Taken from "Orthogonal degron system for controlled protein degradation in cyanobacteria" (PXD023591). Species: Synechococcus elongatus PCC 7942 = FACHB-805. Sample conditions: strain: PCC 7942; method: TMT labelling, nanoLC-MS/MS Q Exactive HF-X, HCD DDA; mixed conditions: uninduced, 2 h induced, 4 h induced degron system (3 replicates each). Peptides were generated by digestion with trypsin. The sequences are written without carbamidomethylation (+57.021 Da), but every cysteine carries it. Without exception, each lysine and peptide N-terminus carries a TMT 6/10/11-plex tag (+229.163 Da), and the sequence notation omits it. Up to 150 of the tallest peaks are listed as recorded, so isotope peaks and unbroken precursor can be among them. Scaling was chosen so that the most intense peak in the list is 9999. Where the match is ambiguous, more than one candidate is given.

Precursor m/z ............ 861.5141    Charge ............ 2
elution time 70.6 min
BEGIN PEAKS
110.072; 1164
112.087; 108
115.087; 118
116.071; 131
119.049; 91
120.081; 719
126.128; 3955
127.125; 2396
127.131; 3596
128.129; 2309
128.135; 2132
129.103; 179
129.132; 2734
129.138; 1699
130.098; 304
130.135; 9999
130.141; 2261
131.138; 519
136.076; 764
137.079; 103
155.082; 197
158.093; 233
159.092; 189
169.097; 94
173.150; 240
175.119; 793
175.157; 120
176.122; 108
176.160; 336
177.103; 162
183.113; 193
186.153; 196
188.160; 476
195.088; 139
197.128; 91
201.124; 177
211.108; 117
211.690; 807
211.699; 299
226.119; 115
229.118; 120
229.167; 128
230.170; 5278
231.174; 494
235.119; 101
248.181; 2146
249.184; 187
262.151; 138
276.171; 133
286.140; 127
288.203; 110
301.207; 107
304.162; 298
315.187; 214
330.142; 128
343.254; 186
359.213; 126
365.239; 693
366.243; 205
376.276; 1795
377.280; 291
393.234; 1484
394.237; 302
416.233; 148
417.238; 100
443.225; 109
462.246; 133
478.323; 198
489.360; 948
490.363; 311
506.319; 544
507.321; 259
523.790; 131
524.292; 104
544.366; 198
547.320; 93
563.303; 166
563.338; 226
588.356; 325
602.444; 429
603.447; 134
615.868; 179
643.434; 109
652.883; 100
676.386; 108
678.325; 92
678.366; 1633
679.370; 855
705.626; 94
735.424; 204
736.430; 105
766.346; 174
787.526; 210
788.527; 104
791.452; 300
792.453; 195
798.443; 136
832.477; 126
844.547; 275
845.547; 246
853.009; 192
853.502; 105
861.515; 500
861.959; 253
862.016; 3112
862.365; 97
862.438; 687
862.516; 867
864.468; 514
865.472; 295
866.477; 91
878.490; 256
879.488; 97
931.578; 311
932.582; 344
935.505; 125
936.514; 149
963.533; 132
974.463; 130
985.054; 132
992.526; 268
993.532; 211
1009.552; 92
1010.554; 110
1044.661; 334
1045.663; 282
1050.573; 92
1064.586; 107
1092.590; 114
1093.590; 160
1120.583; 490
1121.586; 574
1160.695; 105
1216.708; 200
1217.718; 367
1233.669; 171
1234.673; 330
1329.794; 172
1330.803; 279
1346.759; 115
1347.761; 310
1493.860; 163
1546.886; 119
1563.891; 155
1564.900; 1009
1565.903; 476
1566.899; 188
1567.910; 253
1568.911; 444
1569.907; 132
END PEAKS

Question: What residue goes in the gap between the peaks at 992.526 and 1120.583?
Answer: The gap amounts to 128.057; the matching residue is glutamine (Q) at residue mass 128.059.

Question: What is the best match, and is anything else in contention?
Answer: YLGDLSGGQILK, 99%

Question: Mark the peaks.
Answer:
- 130.135: reporter ion
- 230.170: intact tag
- 126.128: reporter ion
- 127.131: reporter ion
- 129.132: reporter ion
- 127.125: reporter ion
- 128.129: reporter ion
- 130.141: reporter ion
- 128.135: reporter ion
- 376.276: y1
- 129.138: reporter ion
- 678.366: b4
- 393.234: b1
- 489.360: y2
- 679.370: b4 isotope
- 136.076: imm(Y)
- 365.239: a1
- 1121.586: b9 isotope
- 506.319: b2
- 131.138: reporter ion
- 861.515: precursor 2+
- 231.174: intact tag isotope
- 1120.583: b9
- 602.444: y3
- 932.582: y7 isotope
- 1044.661: y8
- 931.578: y7
- 490.363: y2 isotope
- 394.237: b1 isotope
- 791.452: b5
- 377.280: y1 isotope
- 1045.663: y8 isotope
- 1330.803: y11 isotope
- 844.547: y6
- 992.526: b8
- 507.321: b2 isotope
- 878.490: b6
- 845.547: y6 isotope
- 563.338: b3
- 993.532: b8 isotope
- 787.526: y5
- 366.243: a1 isotope
- 1216.708: y10
- 478.323: a2
- 792.453: b5 isotope
- 853.009: precursor-NH3 2+
- 1329.794: y11
- 1233.669: b10
- 936.514: b7 isotope
- 603.447: y3 isotope
- 330.142: SGGQ internal
- 286.140: LGD internal
- 935.505: b7
- 1346.759: b11
- 1092.590: a9
- 788.527: y5 isotope
- 137.079: imm(Y) isotope
- 879.488: b6 isotope

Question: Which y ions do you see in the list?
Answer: y1, y2, y3, y5, y6, y7, y8, y10 and y11.

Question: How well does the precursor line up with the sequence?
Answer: Against the calculated m/z of 861.5137, the error is +0.4 ppm.